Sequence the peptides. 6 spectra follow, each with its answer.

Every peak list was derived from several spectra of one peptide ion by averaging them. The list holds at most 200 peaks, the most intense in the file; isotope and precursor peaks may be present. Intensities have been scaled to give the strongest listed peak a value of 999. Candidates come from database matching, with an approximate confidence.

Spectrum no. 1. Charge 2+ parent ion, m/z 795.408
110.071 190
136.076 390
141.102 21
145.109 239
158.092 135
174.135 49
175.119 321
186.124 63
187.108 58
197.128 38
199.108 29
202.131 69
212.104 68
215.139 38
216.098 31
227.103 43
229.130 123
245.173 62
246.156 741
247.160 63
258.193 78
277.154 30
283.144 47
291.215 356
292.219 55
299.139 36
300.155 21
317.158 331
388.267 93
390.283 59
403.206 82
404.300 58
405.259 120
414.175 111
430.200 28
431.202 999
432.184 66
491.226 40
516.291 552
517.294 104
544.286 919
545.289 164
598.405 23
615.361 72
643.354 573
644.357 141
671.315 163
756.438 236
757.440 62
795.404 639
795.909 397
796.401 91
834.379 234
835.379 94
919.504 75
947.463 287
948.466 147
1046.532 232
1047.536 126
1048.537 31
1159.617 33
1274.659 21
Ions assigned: y1 +R 175.119, y2 +A 246.156, y5 +YFD 671.315, y6 +Y 834.379, y7 +L 947.463, y8 +V 1046.532, y9 +I 1159.617, b1 +[iTRAQ4plex]-G 202.131, b2 +D 317.158, b3 +N 431.202, b4 +I 544.286, b5 +V 643.354, b6 +L 756.438, b7 +Y 919.504, y1-NH3 158.092, y2-NH3 229.130, y4-NH3 491.226, b3-NH3 414.175, a1 174.135, a3 403.206, a4 516.291, a5 615.361, precursor²⁺ 795.404, int. LY 277.154, Y immonium 136.076, cleaved tag 145.109, y2 13C 247.160, a4 13C 517.294, b4 13C 545.289, b5 13C 644.357, b6 13C 757.440, precursor²⁺ 13C 795.909, precursor²⁺ 13C2 796.401, y6 13C 835.379, y7 13C 948.466, y8 13C 1047.536, y8 13C2 1048.537
Candidate peptides:
1. [iTRAQ4plex]-GDNIVLYYFDAR (99%)

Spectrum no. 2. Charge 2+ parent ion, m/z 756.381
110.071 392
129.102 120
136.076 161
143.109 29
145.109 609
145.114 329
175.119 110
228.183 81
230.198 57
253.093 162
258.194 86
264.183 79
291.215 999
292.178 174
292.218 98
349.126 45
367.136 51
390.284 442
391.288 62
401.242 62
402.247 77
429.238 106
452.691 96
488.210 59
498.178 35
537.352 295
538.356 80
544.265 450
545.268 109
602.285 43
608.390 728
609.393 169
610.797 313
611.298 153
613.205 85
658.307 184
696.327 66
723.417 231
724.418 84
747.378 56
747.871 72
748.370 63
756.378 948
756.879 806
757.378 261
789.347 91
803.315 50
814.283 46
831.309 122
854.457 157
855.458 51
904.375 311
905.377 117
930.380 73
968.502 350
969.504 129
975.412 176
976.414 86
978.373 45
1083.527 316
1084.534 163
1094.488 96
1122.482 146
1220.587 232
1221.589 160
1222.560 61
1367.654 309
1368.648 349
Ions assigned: y1 +K[iTRAQ4plex] 291.215, y2 +V 390.284, y3 +F 537.352, y4 +A 608.390, y5 +D 723.417, y6 +M 854.457, y7 +N 968.502, y8 +D 1083.527, y9 +H 1220.587, y9²⁺ 610.797, b1 +[iTRAQ4plex]-F 292.178, b2 +H 429.238, b3 +D 544.265, b4 +N 658.307, b5 +M 789.347, b6 +D 904.375, b6²⁺ 452.691, b7 +A 975.412, b7²⁺ 488.210, b8 +F 1122.482, a1 264.183, a2 401.242, a8 1094.488, precursor-H2O²⁺ 747.378, precursor-NH3²⁺ 747.871, precursor²⁺ 756.378, int. HD 253.093, int. HDN 367.136, int. HDNM 498.178, H immonium 110.071, cleaved tag 145.109, y1 13C 292.218, y2 13C 391.288, y3 13C 538.356, b3 13C 545.268, y4 13C 609.393, y9²⁺ 13C 611.298, y5 13C 724.418, precursor-NH3²⁺ 13C 748.370, precursor²⁺ 13C 756.879, precursor²⁺ 13C2 757.378, y6 13C 855.458, b6 13C 905.377, y7 13C 969.504, b7 13C 976.414, y8 13C 1084.534, y9 13C 1221.589
Candidate peptides:
1. [iTRAQ4plex]-FHDNMDAFVK[iTRAQ4plex] (99%)

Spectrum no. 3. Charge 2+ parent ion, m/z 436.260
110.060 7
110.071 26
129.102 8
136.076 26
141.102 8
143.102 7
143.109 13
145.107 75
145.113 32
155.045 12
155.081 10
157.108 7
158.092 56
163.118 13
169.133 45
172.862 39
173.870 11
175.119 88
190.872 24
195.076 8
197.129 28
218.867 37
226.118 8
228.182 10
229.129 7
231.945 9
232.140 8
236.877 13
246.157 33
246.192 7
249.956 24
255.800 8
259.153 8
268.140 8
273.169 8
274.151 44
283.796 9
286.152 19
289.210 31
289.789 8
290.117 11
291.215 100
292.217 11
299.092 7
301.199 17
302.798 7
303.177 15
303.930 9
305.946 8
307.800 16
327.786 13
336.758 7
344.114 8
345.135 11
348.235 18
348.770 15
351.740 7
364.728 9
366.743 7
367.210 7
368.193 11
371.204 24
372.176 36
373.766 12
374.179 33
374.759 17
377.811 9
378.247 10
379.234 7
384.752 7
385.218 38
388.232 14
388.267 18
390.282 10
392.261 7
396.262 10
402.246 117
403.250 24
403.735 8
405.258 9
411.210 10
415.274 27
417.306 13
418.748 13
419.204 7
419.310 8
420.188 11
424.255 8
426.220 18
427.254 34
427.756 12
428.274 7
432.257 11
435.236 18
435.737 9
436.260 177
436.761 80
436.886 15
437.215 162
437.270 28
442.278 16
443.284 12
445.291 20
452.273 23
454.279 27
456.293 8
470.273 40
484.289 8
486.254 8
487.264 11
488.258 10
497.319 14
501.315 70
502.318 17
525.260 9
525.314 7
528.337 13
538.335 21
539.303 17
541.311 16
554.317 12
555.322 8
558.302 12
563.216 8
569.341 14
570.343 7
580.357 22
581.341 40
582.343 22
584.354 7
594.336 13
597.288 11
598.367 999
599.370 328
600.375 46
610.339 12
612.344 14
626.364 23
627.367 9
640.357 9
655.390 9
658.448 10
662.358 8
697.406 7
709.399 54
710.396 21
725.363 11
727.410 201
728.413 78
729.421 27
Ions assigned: y1 +R 175.119, y2 +A 246.157, y3 +G 303.177, y4 +V 402.246, y5 +V 501.315, y6 +P 598.367, b1 +[iTRAQ4plex]-E 274.151, b2 +P 371.204, b3 +V 470.273, b4 +V 569.341, b5 +G 626.364, b6 +A 697.406, y1-H2O 157.108, y1-NH3 158.092, y2-NH3 229.129, y3-NH3 286.152, y4-NH3 385.218, y5-NH3 484.289, y6-NH3 581.341, a3 442.278, precursor-H2O²⁺ 427.254, precursor²⁺ 436.260, int. PV-CO 169.133, int. PV 197.129, int. PVVGA 424.255, cleaved tag 145.107, y4 13C 403.250, precursor-H2O²⁺ 13C 427.756, precursor²⁺ 13C 436.761, precursor²⁺ 13C2 437.270, y5 13C 502.318, b4 13C 570.343, y6-NH3 13C 582.343, y6 13C 599.370, y6 13C2 600.375, b5 13C 627.367
Candidate peptides:
1. [iTRAQ4plex]-EPVVGAR (99%)

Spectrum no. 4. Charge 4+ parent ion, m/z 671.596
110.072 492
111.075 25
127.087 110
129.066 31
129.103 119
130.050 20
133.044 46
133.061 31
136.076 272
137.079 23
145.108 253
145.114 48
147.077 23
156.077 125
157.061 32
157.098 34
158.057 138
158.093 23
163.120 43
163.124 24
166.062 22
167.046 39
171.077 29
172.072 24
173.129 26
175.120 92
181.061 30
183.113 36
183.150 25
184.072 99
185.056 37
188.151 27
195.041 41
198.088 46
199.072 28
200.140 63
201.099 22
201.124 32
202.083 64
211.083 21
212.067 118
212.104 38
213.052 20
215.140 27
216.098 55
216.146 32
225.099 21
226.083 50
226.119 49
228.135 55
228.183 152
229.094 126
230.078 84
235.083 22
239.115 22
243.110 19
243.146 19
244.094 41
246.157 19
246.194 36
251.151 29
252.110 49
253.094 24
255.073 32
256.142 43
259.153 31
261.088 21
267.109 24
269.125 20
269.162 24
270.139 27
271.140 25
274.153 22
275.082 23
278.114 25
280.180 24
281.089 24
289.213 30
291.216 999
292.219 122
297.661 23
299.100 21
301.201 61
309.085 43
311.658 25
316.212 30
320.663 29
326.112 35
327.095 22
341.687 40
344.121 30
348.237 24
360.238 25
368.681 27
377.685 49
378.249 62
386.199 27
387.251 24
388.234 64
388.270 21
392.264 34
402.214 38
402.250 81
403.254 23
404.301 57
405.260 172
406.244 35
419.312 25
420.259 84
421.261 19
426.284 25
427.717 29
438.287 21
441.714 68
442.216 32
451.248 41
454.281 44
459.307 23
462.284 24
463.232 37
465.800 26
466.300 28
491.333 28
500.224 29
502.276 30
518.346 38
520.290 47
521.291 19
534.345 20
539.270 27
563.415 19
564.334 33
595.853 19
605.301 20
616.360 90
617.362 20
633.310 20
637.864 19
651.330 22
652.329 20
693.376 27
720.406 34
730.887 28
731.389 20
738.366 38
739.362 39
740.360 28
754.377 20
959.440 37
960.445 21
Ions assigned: y1 +K[iTRAQ4plex] 291.216, y2 +E 420.259, y5 +SNV 720.406, y11²⁺ 730.887, b1 +[iTRAQ4plex]-E 274.153, b2 +Q 402.214, b3 +H 539.270, b3²⁺ 270.139, b4²⁺ +T 320.663, b5²⁺ +N 377.685, b6²⁺ +Q 441.714, y2-H2O 402.250, b4-H2O²⁺ 311.658, b5-H2O²⁺ 368.681, a1 246.157, int. DNRN 500.224, H immonium 110.072, cleaved tag 145.108, H immonium 13C 111.075, y1 13C 292.219, y2-H2O 13C 403.254, y2 13C 421.261, b6²⁺ 13C 442.216, y11²⁺ 13C 731.389
Candidate peptides:
1. [iTRAQ4plex]-EQHTNQLIDNRNDQISNVEK[iTRAQ4plex] (90%)

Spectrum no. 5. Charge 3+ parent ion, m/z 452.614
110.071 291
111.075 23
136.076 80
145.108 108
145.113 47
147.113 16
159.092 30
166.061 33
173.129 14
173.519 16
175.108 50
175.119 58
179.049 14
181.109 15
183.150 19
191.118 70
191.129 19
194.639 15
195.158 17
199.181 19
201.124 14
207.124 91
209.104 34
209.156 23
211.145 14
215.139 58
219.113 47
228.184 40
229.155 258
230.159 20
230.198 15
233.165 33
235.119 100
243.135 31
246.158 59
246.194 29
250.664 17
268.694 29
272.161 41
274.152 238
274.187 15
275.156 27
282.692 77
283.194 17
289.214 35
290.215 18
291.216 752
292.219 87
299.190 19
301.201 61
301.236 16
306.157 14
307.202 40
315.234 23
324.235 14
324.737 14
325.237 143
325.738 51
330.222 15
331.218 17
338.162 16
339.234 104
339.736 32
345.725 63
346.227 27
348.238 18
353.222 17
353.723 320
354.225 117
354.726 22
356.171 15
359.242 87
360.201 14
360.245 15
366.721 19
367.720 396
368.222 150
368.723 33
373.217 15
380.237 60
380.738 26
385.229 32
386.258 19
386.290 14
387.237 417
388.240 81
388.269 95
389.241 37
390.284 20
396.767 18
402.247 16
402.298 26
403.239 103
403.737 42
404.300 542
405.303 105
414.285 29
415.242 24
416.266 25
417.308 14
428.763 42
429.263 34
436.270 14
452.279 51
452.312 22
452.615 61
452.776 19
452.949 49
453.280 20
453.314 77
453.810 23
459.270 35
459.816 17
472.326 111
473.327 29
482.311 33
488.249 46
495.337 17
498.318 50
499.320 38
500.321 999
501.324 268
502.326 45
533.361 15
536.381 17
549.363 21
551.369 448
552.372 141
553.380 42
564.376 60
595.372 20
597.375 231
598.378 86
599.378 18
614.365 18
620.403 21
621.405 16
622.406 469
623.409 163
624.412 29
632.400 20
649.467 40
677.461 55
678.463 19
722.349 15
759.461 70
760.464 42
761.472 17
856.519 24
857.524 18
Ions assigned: y1 +K[iTRAQ4plex] 291.216, y2 +L 404.300, y3 +F 551.369, y4 +A 622.406, y5 +H 759.461, y5²⁺ 380.237, y6 +P 856.519, y6²⁺ 428.763, b1 +[iTRAQ4plex]-E 274.152, b2 +I 387.237, b3 +L 500.321, b4 +P 597.375, b5²⁺ +H 367.720, b6²⁺ +A 403.239, y1-NH3 274.187, y2-H2O 386.290, y3-H2O 533.361, b3-H2O 482.311, a1 246.158, a2 359.242, a3 472.326, precursor³⁺ 452.615, int. HA-CO 181.109, int. LP-CO 183.150, int. AF-CO 191.118, int. PH-CO 207.124, int. HA 209.104, int. LP 211.145, int. AF 219.113, int. PH 235.119, int. PHA 306.157, int. HAF 356.171, H immonium 110.071, cleaved tag 145.108, H immonium 13C 111.075, b1 13C 275.156, y1 13C 292.219, a2 13C 360.245, b5²⁺ 13C 368.222, b5²⁺ 13C2 368.723, y5²⁺ 13C 380.738, b2 13C 388.240, b2 13C2 389.241, b6²⁺ 13C 403.737, y2 13C 405.303, y6²⁺ 13C 429.263, precursor³⁺ 13C 452.949, precursor³⁺ 13C2 453.280, a3 13C 473.327, b3 13C 501.324, b3 13C2 502.326, y3 13C 552.372, y3 13C2 553.380, b4 13C 598.378, b4 13C2 599.378, y4 13C 623.409, y4 13C2 624.412, y5 13C 760.464, y5 13C2 761.472, y6 13C 857.524
Candidate peptides:
1. [iTRAQ4plex]-EILPHAFLK[iTRAQ4plex] (99%)

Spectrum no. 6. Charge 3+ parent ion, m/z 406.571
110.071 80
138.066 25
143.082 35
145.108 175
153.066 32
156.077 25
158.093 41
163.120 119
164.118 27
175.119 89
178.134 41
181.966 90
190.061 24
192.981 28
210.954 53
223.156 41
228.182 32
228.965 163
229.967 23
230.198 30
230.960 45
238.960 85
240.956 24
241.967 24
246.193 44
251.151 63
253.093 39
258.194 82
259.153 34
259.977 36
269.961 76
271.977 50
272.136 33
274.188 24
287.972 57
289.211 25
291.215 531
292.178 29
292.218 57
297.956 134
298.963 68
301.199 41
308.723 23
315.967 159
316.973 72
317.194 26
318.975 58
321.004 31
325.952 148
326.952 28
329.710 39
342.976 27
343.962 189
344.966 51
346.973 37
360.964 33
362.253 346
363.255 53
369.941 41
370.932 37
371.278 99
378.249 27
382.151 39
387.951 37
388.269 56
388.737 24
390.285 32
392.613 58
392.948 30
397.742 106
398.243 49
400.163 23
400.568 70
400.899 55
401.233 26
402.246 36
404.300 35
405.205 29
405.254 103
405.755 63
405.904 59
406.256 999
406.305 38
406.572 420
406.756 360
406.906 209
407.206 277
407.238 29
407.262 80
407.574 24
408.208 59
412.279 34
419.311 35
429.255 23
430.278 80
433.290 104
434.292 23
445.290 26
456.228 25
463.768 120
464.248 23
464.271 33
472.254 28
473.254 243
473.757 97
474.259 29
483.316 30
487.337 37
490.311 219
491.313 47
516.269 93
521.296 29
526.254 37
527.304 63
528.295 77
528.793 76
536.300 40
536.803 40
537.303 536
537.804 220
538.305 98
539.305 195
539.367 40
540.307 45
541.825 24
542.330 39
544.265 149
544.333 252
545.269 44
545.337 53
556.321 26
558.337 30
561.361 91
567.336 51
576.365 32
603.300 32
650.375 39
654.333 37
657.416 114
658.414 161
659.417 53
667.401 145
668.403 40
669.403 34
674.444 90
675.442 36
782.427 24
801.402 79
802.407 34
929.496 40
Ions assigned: y1 +K[iTRAQ4plex] 291.215, y3 +NR 561.361, y4 +L 674.444, y6²⁺ +DH 463.768, b1 +[iTRAQ4plex]-F 292.178, b3 +DH 544.265, b6²⁺ +LNR 464.248, y1-NH3 274.188, y3-NH3 544.333, y4-NH3 657.416, y5-NH3²⁺ 397.742, b3-H2O 526.254, a3 516.269, precursor-H2O³⁺ 400.568, precursor³⁺ 406.572, int. HLNR 521.296, H immonium 110.071, cleaved tag 145.108, y1 13C 292.218, y5-NH3²⁺ 13C 398.243, precursor-H2O³⁺ 13C 400.899, precursor-H2O³⁺ 13C2 401.233, precursor³⁺ 13C 406.906, precursor³⁺ 13C2 407.238, precursor³⁺ 13C3 407.574, y6²⁺ 13C 464.271, b3 13C 545.269, y3-NH3 13C 545.337, y4 13C 675.442
Candidate peptides:
1. [iTRAQ4plex]-FDHLNRK[iTRAQ4plex] (98%)

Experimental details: organism=Plasmodium falciparum. Frag. method: HCD.